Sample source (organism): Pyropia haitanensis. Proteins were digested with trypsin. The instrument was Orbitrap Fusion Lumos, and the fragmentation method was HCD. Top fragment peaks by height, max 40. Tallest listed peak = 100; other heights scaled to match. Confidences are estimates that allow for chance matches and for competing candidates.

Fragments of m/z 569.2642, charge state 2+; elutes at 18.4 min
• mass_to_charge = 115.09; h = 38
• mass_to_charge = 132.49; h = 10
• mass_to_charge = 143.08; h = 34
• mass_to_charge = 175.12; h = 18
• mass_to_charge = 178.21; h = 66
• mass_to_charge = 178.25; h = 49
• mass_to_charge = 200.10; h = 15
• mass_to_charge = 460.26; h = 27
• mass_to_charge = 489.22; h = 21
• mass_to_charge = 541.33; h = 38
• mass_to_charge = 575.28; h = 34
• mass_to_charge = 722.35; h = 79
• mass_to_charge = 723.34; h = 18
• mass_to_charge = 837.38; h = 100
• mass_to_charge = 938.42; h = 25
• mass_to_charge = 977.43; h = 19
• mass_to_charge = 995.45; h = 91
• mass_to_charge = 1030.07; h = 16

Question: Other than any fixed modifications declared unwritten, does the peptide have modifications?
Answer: No, none to report.

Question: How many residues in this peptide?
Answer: Number of residues: 11.

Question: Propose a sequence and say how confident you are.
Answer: AAGTDFDDVAR, 99%

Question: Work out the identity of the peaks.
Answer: y7 at 837.38; y9 at 995.45; y6 at 722.35; a2 at 115.09; b2 at 143.08; y5 at 575.28; y4 at 460.26; y8 at 938.42; y9-H2O(2+) at 489.22; y9-H2O at 977.43; y1 at 175.12; b3 at 200.10

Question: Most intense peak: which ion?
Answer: What appears at m/z 837.38 is y7, namely the last 7 residues (DFDDVAR), charge 1+.

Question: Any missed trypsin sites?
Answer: It has none.

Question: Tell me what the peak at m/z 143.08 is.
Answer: m/z 143.08 represents b2, namely the first 2 residues (AA), charge 1+.

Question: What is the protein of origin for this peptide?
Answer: Uncharacterized protein (I4F81_006962, A0ACC3C373, Pyropia yezoensis), residues 60 to 70.